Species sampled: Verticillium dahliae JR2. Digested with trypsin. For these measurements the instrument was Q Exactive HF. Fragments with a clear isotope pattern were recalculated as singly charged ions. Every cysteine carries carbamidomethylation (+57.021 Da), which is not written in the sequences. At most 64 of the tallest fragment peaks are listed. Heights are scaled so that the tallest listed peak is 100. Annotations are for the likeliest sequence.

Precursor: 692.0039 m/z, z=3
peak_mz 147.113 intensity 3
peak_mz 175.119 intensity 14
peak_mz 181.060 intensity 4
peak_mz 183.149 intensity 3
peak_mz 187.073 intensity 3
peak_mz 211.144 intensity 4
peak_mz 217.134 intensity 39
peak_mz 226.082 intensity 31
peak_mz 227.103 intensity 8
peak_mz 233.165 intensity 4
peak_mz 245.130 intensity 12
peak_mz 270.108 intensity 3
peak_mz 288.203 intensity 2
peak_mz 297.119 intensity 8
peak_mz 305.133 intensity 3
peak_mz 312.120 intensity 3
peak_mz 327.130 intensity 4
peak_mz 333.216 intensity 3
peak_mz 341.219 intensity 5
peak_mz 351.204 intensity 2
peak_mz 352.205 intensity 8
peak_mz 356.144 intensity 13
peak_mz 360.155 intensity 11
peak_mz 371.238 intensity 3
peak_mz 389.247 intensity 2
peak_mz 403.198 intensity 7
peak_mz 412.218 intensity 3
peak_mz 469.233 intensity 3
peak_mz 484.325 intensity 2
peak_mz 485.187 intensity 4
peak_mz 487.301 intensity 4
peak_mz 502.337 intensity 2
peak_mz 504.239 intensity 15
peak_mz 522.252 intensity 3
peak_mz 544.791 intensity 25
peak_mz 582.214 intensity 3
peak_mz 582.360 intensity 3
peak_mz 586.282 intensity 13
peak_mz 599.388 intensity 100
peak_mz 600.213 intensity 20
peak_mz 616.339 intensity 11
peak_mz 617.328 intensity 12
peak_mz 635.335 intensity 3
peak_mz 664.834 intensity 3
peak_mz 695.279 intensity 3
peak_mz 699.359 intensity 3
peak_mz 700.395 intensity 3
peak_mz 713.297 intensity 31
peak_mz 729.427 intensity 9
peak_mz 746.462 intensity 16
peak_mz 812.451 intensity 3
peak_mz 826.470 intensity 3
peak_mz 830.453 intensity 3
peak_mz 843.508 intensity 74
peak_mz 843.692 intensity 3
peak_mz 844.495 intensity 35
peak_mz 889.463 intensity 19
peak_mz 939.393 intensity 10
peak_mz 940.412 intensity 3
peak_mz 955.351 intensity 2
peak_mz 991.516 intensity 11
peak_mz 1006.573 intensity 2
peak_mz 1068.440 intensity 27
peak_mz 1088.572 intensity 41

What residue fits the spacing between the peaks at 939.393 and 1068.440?
The difference is 129.047, which corresponds to glutamate (E), residue mass 129.043.

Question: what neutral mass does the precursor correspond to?
Neutral mass = 3 × (m/z − 1.00728) = 2072.990 Da.

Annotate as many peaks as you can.
599.388	y5
843.508	y7
217.134	int(PF-CO)
713.297	b6
1068.440	b9
600.213	int(PEEED)
746.462	y6
175.119	y1
356.144	int(PEE)
245.130	int(PF)
939.393	b8
729.427	y6-NH3
227.103	int(PE)
211.144	b2
485.187	int(PEEE)
469.233	b4
582.360	y5-NH3
183.149	a2
695.279	b6-H2O
826.470	y7-NH3
371.238	y3-H2O
502.337	y4
389.247	y3
288.203	y2
1006.573	y8
484.325	y4-H2O

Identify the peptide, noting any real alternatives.
LPEEEDPEEYPFPLTLR [high, 99%]

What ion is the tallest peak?
Identity of m/z 599.388: y5 - the last 5 residues (PLTLR), charge 1+.

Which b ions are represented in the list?
b2, b4, b6, b8 and b9.